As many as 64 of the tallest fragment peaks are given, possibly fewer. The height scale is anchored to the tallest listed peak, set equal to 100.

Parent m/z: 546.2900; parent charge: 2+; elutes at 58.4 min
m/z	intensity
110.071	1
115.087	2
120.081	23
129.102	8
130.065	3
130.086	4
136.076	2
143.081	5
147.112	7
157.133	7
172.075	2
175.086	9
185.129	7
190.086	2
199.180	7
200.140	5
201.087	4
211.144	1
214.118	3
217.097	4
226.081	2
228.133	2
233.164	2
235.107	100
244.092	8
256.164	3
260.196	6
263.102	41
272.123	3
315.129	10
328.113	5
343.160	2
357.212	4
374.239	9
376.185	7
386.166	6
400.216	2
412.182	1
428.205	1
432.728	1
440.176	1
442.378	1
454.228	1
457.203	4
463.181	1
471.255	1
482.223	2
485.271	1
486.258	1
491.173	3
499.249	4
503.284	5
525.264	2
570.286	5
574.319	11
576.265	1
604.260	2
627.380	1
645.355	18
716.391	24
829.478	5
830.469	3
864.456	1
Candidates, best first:
#1 DFLAAAENIK, 99%
Mods: none | Molecular formula: C49H78N12O16 | Precursor error: -0.4 ppm | Intensity explained: 81% | Backbone bonds with an ion: 8 of 9 | Protein: Flagellar assembly protein FliH (HMPREF9195_02250, A0AA87TE16) | Position in protein: 244-253 | Precursor neutral mass: 1090.565 Da | Residues the ladder does not order: D1-F2
Marked peaks:
int. AA-CO 115.087
immonium F 120.081
y1-H2O+ 129.102
y1-NH3+ 130.086
int. AA 143.081
y1+ 147.112
int. LA-CO 157.133
int. LA 185.129
int. NI-CO 200.140
int. AE 201.087
int. AAA 214.118
int. EN-H2O 226.081
int. NI 228.133
a2+ 235.107
int. EN 244.092
int. LAA 256.164
y2+ 260.196
b2+ 263.102
int. AAE 272.123
int. AEN 315.129
int. AAAE 343.160
y3-NH3+ 357.212
y3+ 374.239
b3+ 376.185
int. AAEN 386.166
y4-H2O+ 485.271
y4-NH3+ 486.258
y4+ 503.284
y5+ 574.319
y6+ 645.355
y7+ 716.391
y8+ 829.478

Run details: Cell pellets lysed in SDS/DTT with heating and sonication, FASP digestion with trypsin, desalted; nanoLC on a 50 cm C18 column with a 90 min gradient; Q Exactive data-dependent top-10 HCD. Experimental condition: material: cell pellet. Digest: trypsin. The instrument in this experiment was Q Exactive.